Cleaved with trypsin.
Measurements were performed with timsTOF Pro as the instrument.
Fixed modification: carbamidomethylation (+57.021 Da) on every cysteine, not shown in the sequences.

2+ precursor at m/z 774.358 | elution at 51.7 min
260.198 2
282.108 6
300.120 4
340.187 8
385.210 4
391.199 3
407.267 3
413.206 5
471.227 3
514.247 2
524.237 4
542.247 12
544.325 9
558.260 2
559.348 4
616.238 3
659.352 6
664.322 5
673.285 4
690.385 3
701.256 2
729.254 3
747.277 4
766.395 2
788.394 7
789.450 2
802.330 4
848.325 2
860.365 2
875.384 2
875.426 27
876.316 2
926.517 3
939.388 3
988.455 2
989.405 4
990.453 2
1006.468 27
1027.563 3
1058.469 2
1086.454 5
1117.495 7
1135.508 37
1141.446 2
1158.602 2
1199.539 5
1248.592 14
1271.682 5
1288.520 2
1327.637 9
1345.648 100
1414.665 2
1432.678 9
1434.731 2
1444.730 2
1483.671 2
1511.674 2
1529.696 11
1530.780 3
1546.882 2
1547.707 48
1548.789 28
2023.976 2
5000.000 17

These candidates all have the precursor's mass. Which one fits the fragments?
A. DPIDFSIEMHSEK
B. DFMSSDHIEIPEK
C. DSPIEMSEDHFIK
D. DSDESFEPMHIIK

Option C: DSPIEMSEDHFIK. Totals of matched b and y ions: 2 for A, 1 for B, 17 for C and 4 for D.

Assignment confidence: 0.99
Assignments:
- 260.198: y2
- 282.108: b3-H2O
- 300.120: b3
- 340.187: int. PIE
- 385.210: a4
- 407.267: y3
- 413.206: b4
- 471.227: int. PIEM
- 524.237: b5-H2O
- 542.247: b5
- 544.325: y4
- 558.260: int. PIEMS
- 659.352: y5
- 664.322: y11-H2O^2+
- 673.285: b6
- 788.394: y6
- 875.426: y7
- 988.455: y8-H2O
- 1006.468: y8
- 1117.495: y9-H2O
- 1135.508: y9
- 1141.446: b10
- 1248.592: y10
- 1288.520: b11
- 1327.637: y11-H2O
- 1345.648: y11
- 1414.665: y12-H2O
- 1432.678: y12
- 1547.707: precursor